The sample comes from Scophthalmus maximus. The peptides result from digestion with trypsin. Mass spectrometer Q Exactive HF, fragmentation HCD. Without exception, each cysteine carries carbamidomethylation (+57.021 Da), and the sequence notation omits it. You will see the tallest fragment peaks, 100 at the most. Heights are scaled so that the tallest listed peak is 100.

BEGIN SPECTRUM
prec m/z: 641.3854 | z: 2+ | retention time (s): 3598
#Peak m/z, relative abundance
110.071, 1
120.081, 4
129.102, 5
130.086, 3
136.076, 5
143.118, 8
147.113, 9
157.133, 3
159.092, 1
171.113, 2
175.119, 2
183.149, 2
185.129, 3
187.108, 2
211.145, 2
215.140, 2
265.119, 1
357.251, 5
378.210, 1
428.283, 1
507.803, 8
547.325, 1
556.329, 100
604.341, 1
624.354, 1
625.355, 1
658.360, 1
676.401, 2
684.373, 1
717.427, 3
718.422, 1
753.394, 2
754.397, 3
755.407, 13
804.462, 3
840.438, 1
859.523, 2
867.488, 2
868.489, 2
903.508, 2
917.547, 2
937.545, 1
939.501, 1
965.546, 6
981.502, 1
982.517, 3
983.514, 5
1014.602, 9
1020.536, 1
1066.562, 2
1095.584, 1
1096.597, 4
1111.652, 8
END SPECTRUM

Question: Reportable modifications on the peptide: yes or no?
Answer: No modification to report.

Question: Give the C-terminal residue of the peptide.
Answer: The residue is lysine (K).

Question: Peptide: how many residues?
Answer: The peptide has 12 residues.

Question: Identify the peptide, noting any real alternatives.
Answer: GIPPLQTFAPLK
Confidence: 0.99

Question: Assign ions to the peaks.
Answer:
mz,ion
120.081,imm(F)
129.102,y1-H2O
130.086,y1-NH3
143.118,a2
147.113,y1
171.113,b2
183.149,int. IP-CO
211.145,int. IP
357.251,y3
428.283,y4
507.803,y9 2+
547.325,y10-H2O 2+
556.329,y10 2+
658.360,int. PLQTFA
676.401,y6
684.373,int. PPLQTF
804.462,y7
917.547,y8
1014.602,y9
1111.652,y10
Another precursor seems to contribute: DVYWLQSITR, 2+, precursor 640.84. Ions: y1 175.119, y5 604.341, y6 717.427, y7 903.508, y8 1066.562